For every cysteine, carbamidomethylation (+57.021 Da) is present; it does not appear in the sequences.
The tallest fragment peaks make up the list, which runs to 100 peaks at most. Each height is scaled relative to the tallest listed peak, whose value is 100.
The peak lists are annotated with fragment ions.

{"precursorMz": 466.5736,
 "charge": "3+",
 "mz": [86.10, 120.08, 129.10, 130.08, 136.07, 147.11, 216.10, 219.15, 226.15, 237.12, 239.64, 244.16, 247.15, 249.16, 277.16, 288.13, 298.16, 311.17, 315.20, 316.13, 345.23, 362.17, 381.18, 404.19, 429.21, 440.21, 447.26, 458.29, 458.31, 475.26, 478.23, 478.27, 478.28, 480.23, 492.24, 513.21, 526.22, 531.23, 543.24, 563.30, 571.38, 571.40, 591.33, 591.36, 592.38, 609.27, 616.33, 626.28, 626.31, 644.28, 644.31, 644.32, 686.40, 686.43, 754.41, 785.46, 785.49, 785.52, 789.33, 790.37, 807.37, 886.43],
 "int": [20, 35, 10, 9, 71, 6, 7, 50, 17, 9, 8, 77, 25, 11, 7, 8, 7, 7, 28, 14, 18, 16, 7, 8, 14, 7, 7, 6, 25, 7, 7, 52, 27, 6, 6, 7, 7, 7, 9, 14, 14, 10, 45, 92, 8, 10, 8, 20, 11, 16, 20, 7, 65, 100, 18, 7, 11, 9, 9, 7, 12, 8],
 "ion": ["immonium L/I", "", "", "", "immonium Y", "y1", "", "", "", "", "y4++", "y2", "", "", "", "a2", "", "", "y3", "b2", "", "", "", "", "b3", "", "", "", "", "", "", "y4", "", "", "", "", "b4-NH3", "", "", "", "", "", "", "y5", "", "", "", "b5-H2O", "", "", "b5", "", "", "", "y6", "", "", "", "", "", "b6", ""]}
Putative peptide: WELNTYLYAPK (confident, 99%)
Theoretical neutral mass: 1396.7027 Da
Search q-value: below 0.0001
Order not fixed by the main ion series: W1-E2, N4-T5

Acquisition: Derived from Homo sapiens. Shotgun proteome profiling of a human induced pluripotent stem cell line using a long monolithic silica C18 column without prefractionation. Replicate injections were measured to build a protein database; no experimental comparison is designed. Conditions of this sample: material: induced pluripotent stem cells; strain: 32R1-P32. The enzyme used for digestion was trypsin. What were the spectra measured on? TripleTOF 5600.